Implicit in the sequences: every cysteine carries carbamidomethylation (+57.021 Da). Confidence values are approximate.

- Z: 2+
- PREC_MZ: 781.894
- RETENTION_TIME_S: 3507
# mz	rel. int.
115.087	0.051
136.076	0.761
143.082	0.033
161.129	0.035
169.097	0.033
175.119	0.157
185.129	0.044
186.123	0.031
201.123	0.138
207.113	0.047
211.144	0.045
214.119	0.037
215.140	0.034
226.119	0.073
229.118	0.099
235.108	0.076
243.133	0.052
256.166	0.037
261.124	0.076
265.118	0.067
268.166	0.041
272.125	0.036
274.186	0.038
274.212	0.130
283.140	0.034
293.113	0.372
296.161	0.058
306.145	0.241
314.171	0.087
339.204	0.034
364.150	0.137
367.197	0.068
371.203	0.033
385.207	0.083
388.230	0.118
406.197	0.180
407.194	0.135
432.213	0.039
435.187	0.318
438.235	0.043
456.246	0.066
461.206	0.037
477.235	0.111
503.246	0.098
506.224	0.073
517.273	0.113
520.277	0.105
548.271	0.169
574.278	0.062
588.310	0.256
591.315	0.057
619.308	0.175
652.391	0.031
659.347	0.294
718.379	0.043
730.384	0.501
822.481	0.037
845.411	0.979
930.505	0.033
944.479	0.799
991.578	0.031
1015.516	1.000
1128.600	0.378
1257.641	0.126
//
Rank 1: AAYELAVDAAAENVR (99%)
Theoretical neutral mass: 1561.7736 Da
Intensity explained: 85%
Backbone bonds with an ion: 13 of 14
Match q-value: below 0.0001
Source protein: adenosine deaminase (add, Q1DC52)
Position in protein: 82-96
Protein's organism: Myxococcus xanthus
Measured neutral mass: 1561.773 Da
Residues whose order the peaks leave open: none
Ions assigned:
m/z 175.119: y1
m/z 274.186: y2
m/z 388.230: y3
m/z 517.273: y4
m/z 588.310: y5
m/z 659.347: y6
m/z 730.384: y7
m/z 845.411: y8
m/z 944.479: y9
m/z 1015.516: y10
m/z 1128.600: y11
m/z 1257.641: y12
m/z 143.082: b2
m/z 306.145: b3
m/z 435.187: b4
m/z 548.271: b5
m/z 619.308: b6
m/z 718.379: b7
m/z 371.203: y3-NH3
m/z 115.087: a2
m/z 407.194: a4
m/z 520.277: a5
m/z 591.315: a6
m/z 185.129: internal-LA
m/z 186.123: internal-NV-CO
m/z 207.113: internal-AY-CO
m/z 214.119: internal-NV
m/z 215.140: internal-EL-CO
m/z 235.108: internal-AY
m/z 243.133: internal-EL
m/z 265.118: internal-YE-CO
m/z 272.125: internal-AAE
m/z 293.113: internal-YE
m/z 296.161: internal-ELA-H2O
m/z 314.171: internal-ELA
m/z 364.150: internal-AYE
m/z 406.197: internal-YEL
m/z 477.235: internal-AYEL
m/z 136.076: imm Y

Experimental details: Sample: Myxococcus xanthus DK 1622. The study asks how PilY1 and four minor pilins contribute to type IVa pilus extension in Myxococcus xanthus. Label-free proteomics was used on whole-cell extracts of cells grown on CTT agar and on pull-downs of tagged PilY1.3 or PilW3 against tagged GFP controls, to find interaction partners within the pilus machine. Digestion enzyme: trypsin. The peptides were measured on Q Exactive.